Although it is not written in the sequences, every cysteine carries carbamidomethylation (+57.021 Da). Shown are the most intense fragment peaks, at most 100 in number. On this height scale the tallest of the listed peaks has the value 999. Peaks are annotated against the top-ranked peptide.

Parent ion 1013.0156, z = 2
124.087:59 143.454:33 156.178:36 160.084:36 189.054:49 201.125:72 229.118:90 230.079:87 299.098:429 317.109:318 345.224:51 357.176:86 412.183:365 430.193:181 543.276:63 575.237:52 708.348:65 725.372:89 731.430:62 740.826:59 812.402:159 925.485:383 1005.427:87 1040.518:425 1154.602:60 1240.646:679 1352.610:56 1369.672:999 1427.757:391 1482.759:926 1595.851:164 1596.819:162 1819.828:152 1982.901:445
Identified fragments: 345.224 y3+ +IGR, 725.372 y6+ +HNE, 812.402 y7+ +S, 925.485 y8+ +L, 1040.518 y9+ +D, 1240.646 y11+ +SL, 1369.672 y12+ +E, 1482.759 y13+ +L, 1595.851 y14+ +L, 230.079 b2+ +DN, 317.109 b3+ +S, 430.193 b4+ +L, 543.276 b5+ +L, 708.348 y6-NH3+, 299.098 b3-H2O+, 412.183 b4-H2O+, 201.125 SL internal, 229.118 LD internal, 357.176 NEI internal
Likeliest peptide: DNSLLLESLDLSHNEIGR
Certainty: 0.60
Not ruled out: DNSILLESLDLSHNEIGR (0.35)
The I/L forms fit the peaks equally well.
Measured neutral mass: 2024.017 Da

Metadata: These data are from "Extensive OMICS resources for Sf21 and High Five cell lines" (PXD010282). The study covers Spodoptera frugiperda and Trichoplusia ni. Recorded for this sample: strain: High Five; material: cells; extract: tryptic peptides, high pH reversed-phase prefractionated; method: MaxQuant Andromeda peak list, HCD FTMS. The protease here was trypsin. The software merged each recognised isotope cluster into one peak at charge 1.